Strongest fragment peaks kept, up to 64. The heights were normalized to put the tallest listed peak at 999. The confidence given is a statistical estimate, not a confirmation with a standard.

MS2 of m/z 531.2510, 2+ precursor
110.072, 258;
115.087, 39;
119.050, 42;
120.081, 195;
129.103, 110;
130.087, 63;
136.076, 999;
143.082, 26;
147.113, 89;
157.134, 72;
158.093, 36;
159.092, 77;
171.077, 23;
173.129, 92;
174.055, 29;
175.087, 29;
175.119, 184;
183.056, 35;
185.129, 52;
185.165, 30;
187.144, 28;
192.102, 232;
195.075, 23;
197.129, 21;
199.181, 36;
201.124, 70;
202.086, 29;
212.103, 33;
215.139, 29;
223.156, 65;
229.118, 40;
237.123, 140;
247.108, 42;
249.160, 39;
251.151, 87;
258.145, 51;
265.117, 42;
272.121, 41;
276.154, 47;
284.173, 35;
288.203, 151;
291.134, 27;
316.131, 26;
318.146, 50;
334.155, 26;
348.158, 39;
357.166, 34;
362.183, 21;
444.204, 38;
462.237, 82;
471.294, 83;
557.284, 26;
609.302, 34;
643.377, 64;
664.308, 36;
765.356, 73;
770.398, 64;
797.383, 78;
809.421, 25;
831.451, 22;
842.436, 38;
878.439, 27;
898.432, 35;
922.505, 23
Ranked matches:
#1 YTSTFWEK (0.99)
Modified residues: none
Precursor mass error: +0.8 ppm
Bonds covered: 6 of 7
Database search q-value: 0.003
Order not fixed by the main ion series: S3-T4
Labelled peaks:
immonium F	120.08
y1-H2O	129.10
y1-NH3	130.09
immonium Y	136.08
y1	147.11
immonium W	159.09
a2	237.12
b2-H2O	247.11
y2-H2O	258.15
b2	265.12
y2	276.15
int WE	316.13
int FW	334.16
y3	462.24
y4	609.30
y6	797.38
y7	898.43

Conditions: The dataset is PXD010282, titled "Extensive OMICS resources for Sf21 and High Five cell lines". Organisms in this study: Spodoptera frugiperda and Trichoplusia ni. Proteins were digested with trypsin. Charge deconvolution was applied to those fragments whose charge was readable.